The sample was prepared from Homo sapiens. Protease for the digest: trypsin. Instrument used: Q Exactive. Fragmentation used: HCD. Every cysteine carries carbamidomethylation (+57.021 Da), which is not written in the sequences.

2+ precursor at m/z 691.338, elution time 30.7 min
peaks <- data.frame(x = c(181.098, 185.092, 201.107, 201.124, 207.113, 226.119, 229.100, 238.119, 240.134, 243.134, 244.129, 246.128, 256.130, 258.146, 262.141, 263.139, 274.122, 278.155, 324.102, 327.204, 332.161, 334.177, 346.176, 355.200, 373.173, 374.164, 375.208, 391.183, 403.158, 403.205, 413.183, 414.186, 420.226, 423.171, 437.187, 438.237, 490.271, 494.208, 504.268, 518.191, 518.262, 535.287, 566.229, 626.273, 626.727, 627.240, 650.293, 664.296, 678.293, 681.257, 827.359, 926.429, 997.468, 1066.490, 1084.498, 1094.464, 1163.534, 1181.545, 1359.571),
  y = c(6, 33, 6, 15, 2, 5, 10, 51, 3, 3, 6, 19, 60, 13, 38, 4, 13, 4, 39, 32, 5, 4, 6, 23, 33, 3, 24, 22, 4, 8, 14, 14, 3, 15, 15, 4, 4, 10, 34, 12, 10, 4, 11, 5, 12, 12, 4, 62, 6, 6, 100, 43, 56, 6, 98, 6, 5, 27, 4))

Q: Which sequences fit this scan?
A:
#1 SLPSAVYCIEDK, confident, 99%

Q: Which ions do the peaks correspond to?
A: PS internal 185.092; b2 201.124; PSA-18 internal 238.119; SAV-18 internal 240.134; IE internal 243.134; y2-18 244.129; CI-28 internal 246.128; PSA internal 256.130; SAV internal 258.146; y2 262.141; VY internal 263.139; CI internal 274.122; YC internal 324.102; AVY internal 334.177; PSAV internal 355.200; y3-18 373.173; y3 391.183; y6^2 414.186; VYC internal 423.171; YCI internal 437.187; b5-18 438.237; AVYC internal 494.208; y4 504.268; CIED internal 518.191; PSAVY internal 518.262; YCIE internal 566.229; y5 664.296; PSAVYC internal 678.293; y6 827.359; y7 926.429; y8 997.468; y9-18 1066.490; y9 1084.498; y10-18 1163.534; y10 1181.545

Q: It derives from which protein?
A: U4/U6.U5 tri-snRNP-associated protein 1 (SART1, O43290), residues 667 to 678.

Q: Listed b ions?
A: b2.

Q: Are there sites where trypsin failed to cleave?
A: The peptide contains none.